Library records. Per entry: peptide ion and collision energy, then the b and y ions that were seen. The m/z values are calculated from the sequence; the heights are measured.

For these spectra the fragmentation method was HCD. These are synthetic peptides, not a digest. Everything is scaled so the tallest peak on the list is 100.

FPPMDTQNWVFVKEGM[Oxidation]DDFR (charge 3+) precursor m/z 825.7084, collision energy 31
175.1190	41	y1+
245.1284	44	b2+
322.1874	100	y2+
437.2143	14	y3+
756.2981	19	y6+
885.3407	41	y7+
944.4384	42	y15++
1013.4357	48	y8+
1067.4720	25	y17++
1112.5040	16	y9+
1115.9984	100	y18++
1216.5455	17	b10+
1259.5725	35	y10+
1358.6409	13	y11+

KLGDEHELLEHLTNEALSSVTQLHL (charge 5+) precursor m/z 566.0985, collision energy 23
132.1019	6	y1+
269.1608	10	y2+
306.1792	15	y5++
355.7134	6	y6++
382.2449	9	y3+
399.2294	5	y7++
414.2347	3	b4+
442.7455	11	y8++
461.7351	2	b8++
472.2490	2	b12+++
499.2875	2	y9++
510.3035	11	y4+
543.9459	7	b14+++
586.9601	79	b15+++
610.6391	100	b16+++
611.3511	89	y5+
648.3338	19	b17+++
651.3279	4	b11++
677.3445	13	b18+++
710.4196	18	y6+
758.3937	3	b13++
797.4516	16	y7+
815.4152	5	b14++
879.9365	34	b15++
884.4836	15	y8+
915.4550	74	b16++
971.9971	5	b17++

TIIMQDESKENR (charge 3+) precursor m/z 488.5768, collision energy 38
175.1190	18	y1+
215.1390	37	b2+
289.1619	39	y2+
317.1694	8	y5++
381.6907	3	y6++
418.2045	28	y3+
439.2041	11	y7++
503.2334	16	y8++
546.2994	21	y4+
568.7537	35	y9++
625.2957	7	y10++
633.3315	46	y5+
762.3741	51	y6+
877.4010	100	y7+
1005.4596	61	y8+
1136.5001	21	y9+